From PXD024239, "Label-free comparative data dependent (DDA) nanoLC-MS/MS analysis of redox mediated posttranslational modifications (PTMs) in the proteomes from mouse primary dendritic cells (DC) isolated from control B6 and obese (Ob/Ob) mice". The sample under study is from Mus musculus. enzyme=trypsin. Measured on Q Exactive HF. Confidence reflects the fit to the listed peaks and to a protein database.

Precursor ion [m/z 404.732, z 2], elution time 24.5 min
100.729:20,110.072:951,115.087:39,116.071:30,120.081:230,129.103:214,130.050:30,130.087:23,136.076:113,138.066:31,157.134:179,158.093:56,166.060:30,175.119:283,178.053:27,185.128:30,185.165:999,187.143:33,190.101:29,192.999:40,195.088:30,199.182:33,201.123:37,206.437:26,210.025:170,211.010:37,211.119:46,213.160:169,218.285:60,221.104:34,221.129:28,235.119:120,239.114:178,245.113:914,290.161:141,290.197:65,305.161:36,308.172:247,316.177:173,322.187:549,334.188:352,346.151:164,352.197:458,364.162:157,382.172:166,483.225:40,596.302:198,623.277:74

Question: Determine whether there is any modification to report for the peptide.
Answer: No modification to report.

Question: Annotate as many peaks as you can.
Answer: 245.113 -> y2, 382.172 -> y3, 483.225 -> y4, 596.302 -> y5, 213.160 -> b2, 130.050 -> y1-H2O, 364.162 -> y3-H2O, 185.165 -> a2, 211.119 -> internal TH-CO, 221.104 -> internal TH-H2O, 235.119 -> internal HP, 239.114 -> internal TH, 334.188 -> internal LTH-H2O, 352.197 -> internal LTH, 110.072 -> Imm-H

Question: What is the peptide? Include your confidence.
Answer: LVLTHPE
Confidence: strong

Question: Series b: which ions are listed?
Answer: b2.

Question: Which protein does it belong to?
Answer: Protein disulfide-isomerase A4 (Pdia4, P08003), residues 348 to 354.

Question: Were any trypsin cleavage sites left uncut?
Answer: No missed cleavages.

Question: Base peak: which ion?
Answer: mz=185.165; ion=a2; description=the first 2 residues (LV), charge 1+, minus CO